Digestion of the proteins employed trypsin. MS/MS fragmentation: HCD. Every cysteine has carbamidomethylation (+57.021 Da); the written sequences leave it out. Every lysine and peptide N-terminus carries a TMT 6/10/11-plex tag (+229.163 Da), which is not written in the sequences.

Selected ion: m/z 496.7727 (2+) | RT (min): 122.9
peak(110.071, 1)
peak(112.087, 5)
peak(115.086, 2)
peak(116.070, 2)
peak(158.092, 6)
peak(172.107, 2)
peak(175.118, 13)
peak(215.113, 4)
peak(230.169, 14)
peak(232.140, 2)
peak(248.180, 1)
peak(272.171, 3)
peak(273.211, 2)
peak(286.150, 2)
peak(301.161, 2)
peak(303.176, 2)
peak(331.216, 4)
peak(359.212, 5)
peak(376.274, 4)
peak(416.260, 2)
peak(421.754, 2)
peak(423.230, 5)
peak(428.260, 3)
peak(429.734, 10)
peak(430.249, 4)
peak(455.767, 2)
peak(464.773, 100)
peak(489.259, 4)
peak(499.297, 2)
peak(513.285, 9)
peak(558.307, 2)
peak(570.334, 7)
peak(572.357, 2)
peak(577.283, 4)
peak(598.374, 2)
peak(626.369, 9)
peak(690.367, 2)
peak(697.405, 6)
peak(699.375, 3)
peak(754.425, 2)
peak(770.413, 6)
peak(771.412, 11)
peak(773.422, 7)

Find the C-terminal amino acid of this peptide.
R, arginine.

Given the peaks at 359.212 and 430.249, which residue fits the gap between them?
A residue mass of 71.037, that of alanine (A), matches the observed gap of 71.037.

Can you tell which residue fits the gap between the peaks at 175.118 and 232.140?
The step is 57.022; glycine (G) has residue mass 57.021 and matches it.

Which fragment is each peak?
175.12 is y1; 232.14 is y2; 303.18 is y3; 416.26 is y4; 359.21 is b1; 430.25 is b2; 577.28 is b3; 690.37 is b4; 158.09 is y1-NH3; 215.11 is y2-NH3; 286.15 is y3-NH3; 499.30 is y5-CH4SO; 570.33 is y6-CH4SO; 513.29 is b3-CH4SO; 626.37 is b4-CH4SO; 697.41 is b5-CH4SO; 754.43 is b6-CH4SO; 331.22 is a1; 464.77 is prec-CH4SO^2+; 112.09 is immonium R-NH3; 230.17 is intact tag

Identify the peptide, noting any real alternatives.
1) EAM[+15.9949]LAGR 99%

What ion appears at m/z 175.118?
The m/z 175.118 peak is y1, meaning the last residue (R), charge 1+.